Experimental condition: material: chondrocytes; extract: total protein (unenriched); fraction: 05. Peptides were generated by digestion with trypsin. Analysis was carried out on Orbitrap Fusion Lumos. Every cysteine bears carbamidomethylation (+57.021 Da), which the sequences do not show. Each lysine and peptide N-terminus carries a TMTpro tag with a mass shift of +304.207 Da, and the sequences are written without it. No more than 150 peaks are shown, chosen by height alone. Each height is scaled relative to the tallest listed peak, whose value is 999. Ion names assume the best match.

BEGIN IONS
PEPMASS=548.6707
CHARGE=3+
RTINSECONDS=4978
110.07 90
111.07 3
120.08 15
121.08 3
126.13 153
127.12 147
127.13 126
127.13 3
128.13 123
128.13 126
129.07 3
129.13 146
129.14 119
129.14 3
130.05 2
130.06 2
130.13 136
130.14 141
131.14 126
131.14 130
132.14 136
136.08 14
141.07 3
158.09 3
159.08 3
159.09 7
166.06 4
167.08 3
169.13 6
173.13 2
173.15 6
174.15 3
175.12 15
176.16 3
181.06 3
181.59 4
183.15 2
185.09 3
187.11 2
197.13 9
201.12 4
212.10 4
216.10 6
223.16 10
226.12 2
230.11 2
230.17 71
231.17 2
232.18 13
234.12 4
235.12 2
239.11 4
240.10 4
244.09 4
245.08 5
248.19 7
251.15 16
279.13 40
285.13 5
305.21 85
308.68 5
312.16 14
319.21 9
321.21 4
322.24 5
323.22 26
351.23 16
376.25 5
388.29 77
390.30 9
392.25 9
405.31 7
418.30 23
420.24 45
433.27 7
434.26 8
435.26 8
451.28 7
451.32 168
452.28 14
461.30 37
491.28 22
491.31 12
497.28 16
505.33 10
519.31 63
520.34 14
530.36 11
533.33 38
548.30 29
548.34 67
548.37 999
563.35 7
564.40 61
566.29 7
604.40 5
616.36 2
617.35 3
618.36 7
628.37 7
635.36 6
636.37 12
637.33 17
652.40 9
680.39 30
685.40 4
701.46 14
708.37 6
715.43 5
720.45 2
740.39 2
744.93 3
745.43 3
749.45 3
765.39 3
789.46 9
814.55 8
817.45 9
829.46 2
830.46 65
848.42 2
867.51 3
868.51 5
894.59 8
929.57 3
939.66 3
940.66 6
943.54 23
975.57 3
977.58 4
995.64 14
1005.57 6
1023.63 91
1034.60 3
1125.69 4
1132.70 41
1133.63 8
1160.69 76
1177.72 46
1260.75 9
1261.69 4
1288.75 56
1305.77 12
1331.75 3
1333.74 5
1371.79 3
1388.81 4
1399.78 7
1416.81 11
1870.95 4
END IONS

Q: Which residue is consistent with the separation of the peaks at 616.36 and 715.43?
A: Between the peaks lies a gap of 99.07, matching valine (V), for which the residue mass is 99.07.

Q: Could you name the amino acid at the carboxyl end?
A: K (lysine).

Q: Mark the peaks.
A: 451.32 = y1 +K; 564.40 = y2 +L; 701.46 = y3 +H; 351.23 = y3++; 814.55 = y4 +L; 929.57 = y5 +D; 1125.69 = y7 +PV; 563.35 = y7++; 420.24 = b1 +D; 519.31 = b2 +V; 616.36 = b3 +P; 715.43 = b4 +V; 830.46 = b5 +D; 943.54 = b6 +L; 392.25 = a1; 491.31 = a2; 312.16 = internal-PVD; 110.07 = imm(H); 305.21 = tag ion; 126.13 = reporter ion; 127.12 = reporter ion; 127.13 = reporter ion; 127.13 = reporter ion; 128.13 = reporter ion; 128.13 = reporter ion; 129.13 = reporter ion; 129.14 = reporter ion; 129.14 = reporter ion; 130.13 = reporter ion; 130.14 = reporter ion; 131.14 = reporter ion; 131.14 = reporter ion; 132.14 = reporter ion; 111.07 = imm(H) M+1

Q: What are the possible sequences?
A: DVPVDLHLK
Probability: 0.99
Could also be: nothing close

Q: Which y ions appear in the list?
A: y1, y2, y3, y4, y5 and y7.